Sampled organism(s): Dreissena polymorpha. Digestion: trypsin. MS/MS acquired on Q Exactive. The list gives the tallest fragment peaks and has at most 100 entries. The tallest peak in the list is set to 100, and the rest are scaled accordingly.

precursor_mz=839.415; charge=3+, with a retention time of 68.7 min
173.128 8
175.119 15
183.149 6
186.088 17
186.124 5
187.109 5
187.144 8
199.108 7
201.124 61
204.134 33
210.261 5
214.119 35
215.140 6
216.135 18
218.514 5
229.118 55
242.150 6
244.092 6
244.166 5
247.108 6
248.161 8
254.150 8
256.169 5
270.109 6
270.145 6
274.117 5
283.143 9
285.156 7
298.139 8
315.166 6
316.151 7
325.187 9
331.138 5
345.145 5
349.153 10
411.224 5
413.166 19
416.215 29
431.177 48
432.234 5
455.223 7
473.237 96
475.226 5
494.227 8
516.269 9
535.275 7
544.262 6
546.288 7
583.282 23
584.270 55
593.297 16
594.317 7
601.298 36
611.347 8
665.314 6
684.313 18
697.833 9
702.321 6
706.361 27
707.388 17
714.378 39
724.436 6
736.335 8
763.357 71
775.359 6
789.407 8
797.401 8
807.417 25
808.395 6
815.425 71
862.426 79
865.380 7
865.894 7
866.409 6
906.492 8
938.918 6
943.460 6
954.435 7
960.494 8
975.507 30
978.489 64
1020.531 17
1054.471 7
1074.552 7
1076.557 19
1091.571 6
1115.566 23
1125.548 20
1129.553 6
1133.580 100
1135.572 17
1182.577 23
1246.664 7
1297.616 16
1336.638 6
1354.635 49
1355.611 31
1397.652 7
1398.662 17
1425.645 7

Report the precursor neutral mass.
The calculation (m/z − 1.00728) × 3 returns 2515.223 Da.

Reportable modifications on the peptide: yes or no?
Affirmative: deamidation on N13.

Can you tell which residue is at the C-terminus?
K = lysine.

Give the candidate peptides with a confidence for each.
SKYDVLTVNAAGN(+0.98)GFYTIQGPDGK, almost certain

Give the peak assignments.
204.134 y2, 416.215 y4, 473.237 y5, 601.298 y6, 714.378 y7, 815.425 y8, 978.489 y9, 1125.548 y10, 1182.577 y11, 1297.616 y12, 1354.635 y13, 1425.645 y14, 216.135 b2, 494.227 b4, 593.297 b5, 807.417 b7, 906.492 b8, 1020.531 b9, 1091.571 b10, 546.288 b10^2, 186.124 y2-H2O, 187.109 y2-NH3, 455.223 y5-H2O, 583.282 y6-H2O, 584.270 y6-NH3, 797.401 y8-H2O, 960.494 y9-H2O, 1336.638 y13-H2O, 199.108 b2-NH3, 789.407 b7-H2O, 1074.552 b10-NH3, 173.128 int(TV-CO), 186.088 int(NA), 187.144 int(LT-CO), 201.124 int(TV), 214.119 int(VN), 215.140 int(LT), 242.150 int(IQ), 244.092 int(AGN(+0.98)), 270.109 int(GPD), 285.156 int(VNA), 315.166 int(TVN)